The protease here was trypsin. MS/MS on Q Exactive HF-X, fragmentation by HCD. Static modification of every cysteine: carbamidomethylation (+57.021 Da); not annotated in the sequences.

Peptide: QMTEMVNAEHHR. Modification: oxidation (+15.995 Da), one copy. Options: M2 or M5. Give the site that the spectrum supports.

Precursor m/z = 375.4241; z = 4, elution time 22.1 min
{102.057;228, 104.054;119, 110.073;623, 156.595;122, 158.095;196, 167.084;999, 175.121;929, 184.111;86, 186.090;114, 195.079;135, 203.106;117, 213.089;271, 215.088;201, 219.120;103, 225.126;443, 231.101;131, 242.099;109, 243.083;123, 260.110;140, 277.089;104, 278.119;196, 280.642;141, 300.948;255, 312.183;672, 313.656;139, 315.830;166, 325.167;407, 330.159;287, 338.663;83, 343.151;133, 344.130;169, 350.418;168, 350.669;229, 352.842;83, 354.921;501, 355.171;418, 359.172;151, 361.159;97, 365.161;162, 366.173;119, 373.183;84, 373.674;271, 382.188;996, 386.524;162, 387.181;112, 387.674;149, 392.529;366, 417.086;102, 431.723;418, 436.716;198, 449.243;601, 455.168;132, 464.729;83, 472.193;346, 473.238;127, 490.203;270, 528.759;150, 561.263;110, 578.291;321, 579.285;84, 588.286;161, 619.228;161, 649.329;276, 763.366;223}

For b2 at 260.110, b3 at 361.159 and b4 at 490.203, M5 gives a match and placement on M2 gives none. The modified site is M5, giving QMTEM[+15.9949]VNAEHHR.

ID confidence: 99%
What each peak is: 382.188 y6^2; 175.121 y1; 312.183 y2; 110.073 Imm-H; 449.243 y3; 225.126 y3^2; 431.723 y7^2; 325.167 y5^2; 472.193 b4-18; 578.291 y4; 649.329 y5; 213.089 internal-TE-18; 373.674 y6-17^2; 490.203 b4; 102.057 Imm-E; 763.366 y6; 158.095 y1-17; 344.130 b3-17; 619.228 b5-18; 280.642 y4-18^2; 260.110 b2; 343.151 b3-18; 231.101 internal-TE; 243.083 b2-17; 156.595 y2^2; 104.054 Imm-M; 203.106 internal-TE-28; 186.090 internal-NA; 561.263 y4-17; 242.099 b2-18; 277.089 internal-EM[+15.9949]; 361.159 b3; 373.183 y6-18^2